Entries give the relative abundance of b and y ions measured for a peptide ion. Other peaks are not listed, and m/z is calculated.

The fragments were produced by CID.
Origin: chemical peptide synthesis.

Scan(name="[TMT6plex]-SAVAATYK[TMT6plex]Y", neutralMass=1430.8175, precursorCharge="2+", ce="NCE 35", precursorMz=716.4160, mz=np.array([625.879,945.524,487.308,558.345,874.487,388.239,803.450,629.382,539.339,702.402,1044.593,1115.630,317.202,730.430,893.493]), i=np.array([100,71,54,45,44,42,37,33,25,23,23,20,19,15,7]), assignment=["b8++","y6","b3","b4","y5","b2","y4","b5","y2","y3","y7","y8","b1","b6","b7"])

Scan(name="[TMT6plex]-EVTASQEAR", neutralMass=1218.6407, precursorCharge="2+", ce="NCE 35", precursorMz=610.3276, mz=np.array([974.499,246.156,861.442,359.213,762.374,630.366,559.329,845.457,458.281,717.398,1045.536,590.289,331.167,503.257,661.326,175.119,375.199,431.225]), i=np.array([100,54,43,41,34,31,23,23,22,22,22,20,15,13,12,4,3,2]), assignment=["b7","y2","y8","b1","y7","b4","b3","b6","b2","b5","b8","y5","y6++","y4","y6","y1","y3","y8++"])

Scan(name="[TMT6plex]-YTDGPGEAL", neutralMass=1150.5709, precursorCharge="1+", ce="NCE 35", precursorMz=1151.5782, mz=np.array([609.308,949.446,1020.484,666.330,494.281,820.404,393.234,759.352,543.277,763.382]), i=np.array([100,43,33,11,6,6,5,2,1,1]), assignment=["b3","b7","b8","b4","b2","b6","b1","y8","y6","b5"])

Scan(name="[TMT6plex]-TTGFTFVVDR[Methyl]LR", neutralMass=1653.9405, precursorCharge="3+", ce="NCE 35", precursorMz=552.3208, mz=np.array([229.664,684.380,1197.635,740.922,737.403,884.472,636.355,662.872,175.119,288.203,458.320,489.287,612.348,983.540,459.780,386.245,672.415,331.218,510.303,287.177,336.711,432.266,573.347,583.838,771.484,1082.608,918.552]), i=np.array([100,39,34,29,27,24,17,13,9,8,8,8,8,7,5,4,4,3,3,2,2,2,2,2,2,2,1]), assignment=["y3++","b10++","b9","b11++","b5","b6","b4","y11++","y1","y2","y3","b3","y10++","b7","y7++","y6++","y5","b1","y8++","y4++","y5++","b2","y4","y9++","y6","b8","y7"])

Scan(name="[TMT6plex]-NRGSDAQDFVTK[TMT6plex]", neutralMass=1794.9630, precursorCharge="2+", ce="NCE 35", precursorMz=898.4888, mz=np.array([759.395,1037.583,723.460,1073.517,477.323,376.276,1319.654,1296.663,576.392,838.487,958.490,1420.702,500.314,1220.586,644.368,830.432,537.262,660.331,710.855,726.886,966.546,1152.610]), i=np.array([100,87,79,70,15,12,10,9,6,6,5,5,4,4,3,3,2,2,2,2,2,2]), assignment=["b5","y7","y4","b8","y2","y1","b10","y10","y3","y5","b7","b11","b2","b9","b4","b6","b8++","b10++","b11++","y11++","y6","y8"])

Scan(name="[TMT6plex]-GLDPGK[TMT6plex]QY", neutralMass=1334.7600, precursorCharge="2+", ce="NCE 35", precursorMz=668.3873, mz=np.array([515.303,821.472,577.850,513.821,400.276,936.499,287.192,612.355]), i=np.array([100,95,9,5,3,3,2,1]), assignment=["b3","y5","b7++","b6++","b2","y6","b1","b4"])

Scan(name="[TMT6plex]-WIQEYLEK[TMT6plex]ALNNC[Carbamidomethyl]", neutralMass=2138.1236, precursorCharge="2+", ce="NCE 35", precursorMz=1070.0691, mz=np.array([981.048,924.027,810.464,774.945,867.006,949.498,1191.625,948.513,786.435,1353.703,416.250,657.392,529.334,1190.640,1482.746,1610.805,1723.889,1548.883,1619.920,1077.556,1733.004,591.255,1062.582,407.134,520.218,1847.047]), i=np.array([100,79,66,51,41,36,35,33,30,21,16,15,14,14,11,10,10,9,7,5,5,2,2,1,1,1]), assignment=["b12++","b11++","b9++","b8++","b10++","b5","b7","y6","b4","y9","b1","b3","b2","y8","y10","y11","y12","b8","b9","y7","b10","y5","b6","y3","y4","b11"])

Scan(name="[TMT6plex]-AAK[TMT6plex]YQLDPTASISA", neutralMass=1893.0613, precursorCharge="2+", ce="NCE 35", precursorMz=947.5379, mz=np.array([624.871,1248.735,802.956,759.440,903.014,859.498,646.341,723.922,1133.708,1020.624,729.502,892.566,673.398,761.368,1446.836,1517.873]), i=np.array([100,41,29,27,24,20,9,9,8,5,4,3,2,2,1,1]), assignment=["b7++","b7","b11++","b10++","b13++","b12++","y7","b9++","b6","b5","b3","b4","b8++","y8","b9","b10"])

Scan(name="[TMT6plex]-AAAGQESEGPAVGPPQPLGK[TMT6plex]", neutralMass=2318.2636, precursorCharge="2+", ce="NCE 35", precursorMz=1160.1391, mz=np.array([1022.620,1297.659,965.598,643.434,1354.680,973.479,1346.799,1198.590,1676.844,1030.500,757.404,1121.688,868.545,1289.778,1562.874,433.297,844.436,628.362,974.521,1886.981,1475.842,372.244,443.282,1127.553,1451.733,1691.917,1876.997,376.276,500.303,771.493,1192.725,1944.002,1948.034,546.381]), i=np.array([100,81,46,40,38,30,25,24,19,18,15,15,14,12,10,8,8,6,6,5,4,3,3,3,3,3,3,2,2,2,2,2,2,1]), assignment=["y8","b12","y7","y4","b13","b8","y12","b11","b16","b9","b6","y9","y6","y11","y14","y2","b7","b5","y18++","b18","y13","b2","b3","b10","b14","y15","y17","y1","b4","y5","y10","b19","y18","y3"])

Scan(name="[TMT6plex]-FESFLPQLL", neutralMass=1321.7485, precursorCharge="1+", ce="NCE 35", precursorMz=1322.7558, mz=np.array([853.466,1191.661,740.382,1078.577,593.313,506.281,950.518,470.297]), i=np.array([100,40,39,27,13,7,2,1]), assignment=["b5","b8","b4","b7","b3","b2","b6","y4"])

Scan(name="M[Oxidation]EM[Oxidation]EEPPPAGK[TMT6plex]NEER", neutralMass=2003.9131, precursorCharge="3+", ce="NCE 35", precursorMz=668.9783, mz=np.array([662.365,864.925,791.407,613.838,565.312,726.886,682.206,553.163,424.121,481.267,277.085,304.162,516.785,851.387,547.247,779.259,929.446,729.844,433.204,452.756,786.865,876.311,915.908]), i=np.array([100,29,25,23,22,21,19,8,6,6,5,5,4,3,2,2,2,1,1,1,1,1,1]), assignment=["y10++","y13++","y12++","y9++","y8++","y11++","b5","b4","b3","y6++","b2","y2","y7++","b13++","y4","b6","y14++","b11++","y3","y5++","b12++","b7","b14++"])